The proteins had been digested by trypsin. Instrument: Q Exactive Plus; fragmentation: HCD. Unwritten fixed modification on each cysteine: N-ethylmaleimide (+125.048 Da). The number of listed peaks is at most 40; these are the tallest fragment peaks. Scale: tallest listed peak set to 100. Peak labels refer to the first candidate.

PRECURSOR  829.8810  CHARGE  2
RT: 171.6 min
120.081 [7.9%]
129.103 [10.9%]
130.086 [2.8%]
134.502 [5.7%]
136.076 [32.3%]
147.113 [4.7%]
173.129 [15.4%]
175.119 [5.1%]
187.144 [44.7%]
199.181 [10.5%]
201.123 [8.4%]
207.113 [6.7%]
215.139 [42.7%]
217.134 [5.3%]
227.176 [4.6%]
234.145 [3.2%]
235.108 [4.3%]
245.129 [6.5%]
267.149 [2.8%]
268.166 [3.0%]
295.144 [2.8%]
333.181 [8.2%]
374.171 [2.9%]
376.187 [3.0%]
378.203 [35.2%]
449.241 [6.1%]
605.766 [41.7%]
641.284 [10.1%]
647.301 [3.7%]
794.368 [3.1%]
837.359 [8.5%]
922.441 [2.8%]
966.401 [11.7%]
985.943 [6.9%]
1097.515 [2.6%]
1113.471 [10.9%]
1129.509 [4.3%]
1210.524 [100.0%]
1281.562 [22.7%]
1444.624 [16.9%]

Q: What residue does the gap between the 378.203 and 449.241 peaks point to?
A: Peak-to-peak difference 71.038; matches alanine (A), residue mass 71.037.

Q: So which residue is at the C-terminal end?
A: R = arginine.

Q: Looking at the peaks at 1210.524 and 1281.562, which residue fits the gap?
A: Gap 71.038: alanine (A), residue mass 71.037.

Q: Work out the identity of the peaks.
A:
1210.524 → y9
187.144 → a2
215.139 → b2
605.766 → y9 2+
378.203 → b3
136.076 → immonium Y
1281.562 → y10
1444.624 → y11
966.401 → y7
1113.471 → y8
641.284 → y10 2+
837.359 → y6
120.081 → immonium F
207.113 → int(YA-CO)
245.129 → int(PF)
449.241 → b4
217.134 → int(PF-CO)
175.119 → y1
235.108 → int(YA)
374.171 → int(PFE)

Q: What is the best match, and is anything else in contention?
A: TLYAPFECTTTMR [0.99]